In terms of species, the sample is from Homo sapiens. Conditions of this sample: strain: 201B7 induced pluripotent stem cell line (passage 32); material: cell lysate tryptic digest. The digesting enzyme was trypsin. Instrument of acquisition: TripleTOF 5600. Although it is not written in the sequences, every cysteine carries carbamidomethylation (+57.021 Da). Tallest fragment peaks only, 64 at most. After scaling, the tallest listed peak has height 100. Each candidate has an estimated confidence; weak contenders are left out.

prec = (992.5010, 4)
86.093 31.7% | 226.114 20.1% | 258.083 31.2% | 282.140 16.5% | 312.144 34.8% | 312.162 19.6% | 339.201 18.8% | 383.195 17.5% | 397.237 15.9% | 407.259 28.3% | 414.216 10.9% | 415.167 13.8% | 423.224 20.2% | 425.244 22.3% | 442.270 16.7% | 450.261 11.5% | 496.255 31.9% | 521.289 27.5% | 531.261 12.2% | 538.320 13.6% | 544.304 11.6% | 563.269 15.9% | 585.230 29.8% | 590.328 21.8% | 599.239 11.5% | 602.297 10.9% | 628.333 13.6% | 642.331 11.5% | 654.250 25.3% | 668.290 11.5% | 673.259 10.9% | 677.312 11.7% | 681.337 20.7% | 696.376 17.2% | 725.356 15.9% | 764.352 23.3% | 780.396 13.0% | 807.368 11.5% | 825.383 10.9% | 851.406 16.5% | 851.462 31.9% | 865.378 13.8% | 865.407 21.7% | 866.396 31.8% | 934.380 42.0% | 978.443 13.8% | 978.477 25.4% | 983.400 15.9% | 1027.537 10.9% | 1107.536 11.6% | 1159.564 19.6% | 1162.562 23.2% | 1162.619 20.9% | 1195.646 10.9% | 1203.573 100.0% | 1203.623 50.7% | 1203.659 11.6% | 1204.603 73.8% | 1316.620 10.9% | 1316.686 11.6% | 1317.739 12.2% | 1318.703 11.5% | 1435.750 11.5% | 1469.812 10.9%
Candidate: ESIPCPTESVYPPLVNCVAPVDIILPQITSNMWAR - 0.60
Observed mass: 3965.975 Da
Peak annotations: 1203.573 = y(10), 86.093 = immonium L/I, 978.477 = y(8), 764.352 = y(6), 865.407 = y(7), 282.140 = y(4)++, 563.269 = y(4), 983.400 = b(9)-H2O, 677.312 = y(5), 1316.686 = y(11), 602.297 = y(10)++